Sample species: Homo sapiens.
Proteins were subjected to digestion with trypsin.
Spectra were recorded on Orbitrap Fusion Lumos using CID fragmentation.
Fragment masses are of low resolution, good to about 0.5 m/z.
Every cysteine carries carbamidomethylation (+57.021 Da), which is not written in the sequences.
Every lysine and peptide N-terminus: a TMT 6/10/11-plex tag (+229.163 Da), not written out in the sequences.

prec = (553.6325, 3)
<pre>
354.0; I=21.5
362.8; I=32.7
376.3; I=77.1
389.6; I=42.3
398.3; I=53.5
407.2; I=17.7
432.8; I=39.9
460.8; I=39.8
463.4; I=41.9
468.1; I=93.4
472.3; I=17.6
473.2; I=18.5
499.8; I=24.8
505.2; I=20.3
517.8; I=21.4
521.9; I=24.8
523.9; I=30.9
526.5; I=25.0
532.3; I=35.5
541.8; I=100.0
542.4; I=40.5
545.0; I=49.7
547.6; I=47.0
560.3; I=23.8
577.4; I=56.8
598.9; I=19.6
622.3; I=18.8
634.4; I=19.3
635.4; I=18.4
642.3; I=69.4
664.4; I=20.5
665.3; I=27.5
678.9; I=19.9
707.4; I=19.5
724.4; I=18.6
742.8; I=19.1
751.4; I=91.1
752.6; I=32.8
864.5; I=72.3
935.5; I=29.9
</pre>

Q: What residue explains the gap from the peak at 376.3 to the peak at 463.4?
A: The gap equals 87.1 and corresponds to serine (S), which has a residue mass of 87.0.

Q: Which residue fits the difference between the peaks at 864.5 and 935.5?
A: Taking the difference yields 71.0, in agreement with alanine (A), residue mass 71.0.

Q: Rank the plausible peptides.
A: FTDSAIAM(ox)NSK
Estimated confidence: almost certain, 99%

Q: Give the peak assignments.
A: 362.8 y4(2+) | 376.3 y1 | 398.3 y5(2+) | 432.8 b6(2+) | 463.4 y2 | 468.1 b7(2+) | 541.8 b8(2+) | 547.6 precursor-18(3+) | 560.3 y3-17 | 577.4 y3 | 598.9 b9(2+) | 642.3 b10(2+) or y10(2+) | 707.4 y4-17 | 724.4 y4 | 751.4 b5 | 864.5 b6 | 935.5 b7

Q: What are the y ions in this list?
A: y1, y2, y3, y4 and y5.

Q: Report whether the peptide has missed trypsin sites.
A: Missed sites: 0.

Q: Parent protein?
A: Ataxin-2-like protein (ATXN2L, Q8WWM7), residues 208 to 218.